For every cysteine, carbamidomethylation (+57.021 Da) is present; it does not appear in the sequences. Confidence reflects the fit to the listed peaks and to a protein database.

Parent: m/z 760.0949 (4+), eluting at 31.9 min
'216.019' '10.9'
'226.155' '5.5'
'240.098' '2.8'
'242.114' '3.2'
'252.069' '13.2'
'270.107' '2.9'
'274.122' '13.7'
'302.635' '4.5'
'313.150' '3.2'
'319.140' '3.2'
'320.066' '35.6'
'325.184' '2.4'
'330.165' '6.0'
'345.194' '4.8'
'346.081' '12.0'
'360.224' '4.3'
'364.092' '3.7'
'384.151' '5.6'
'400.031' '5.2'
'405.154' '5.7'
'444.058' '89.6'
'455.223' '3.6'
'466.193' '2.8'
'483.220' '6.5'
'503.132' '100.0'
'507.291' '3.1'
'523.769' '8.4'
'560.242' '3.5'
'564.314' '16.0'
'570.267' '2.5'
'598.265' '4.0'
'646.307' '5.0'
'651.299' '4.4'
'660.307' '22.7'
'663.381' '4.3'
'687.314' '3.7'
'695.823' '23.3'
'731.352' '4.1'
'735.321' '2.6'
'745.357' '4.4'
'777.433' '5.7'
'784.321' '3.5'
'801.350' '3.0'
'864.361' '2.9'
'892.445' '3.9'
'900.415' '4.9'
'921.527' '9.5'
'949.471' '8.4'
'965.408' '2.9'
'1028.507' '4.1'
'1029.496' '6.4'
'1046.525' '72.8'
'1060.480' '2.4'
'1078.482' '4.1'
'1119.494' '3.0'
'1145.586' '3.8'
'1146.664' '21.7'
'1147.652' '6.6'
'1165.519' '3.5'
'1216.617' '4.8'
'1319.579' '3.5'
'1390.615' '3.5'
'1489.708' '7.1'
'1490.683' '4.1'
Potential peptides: no peptide assigned

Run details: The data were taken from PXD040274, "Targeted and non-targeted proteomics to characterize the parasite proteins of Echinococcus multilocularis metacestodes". Species: Echinococcus multilocularis. Sample conditions: material: metacestode vesicle tissue; method: nanoLC C18, Q Exactive, data-dependent label-free. The proteins were cleaved with trypsin. Fragmentation was carried out by HCD.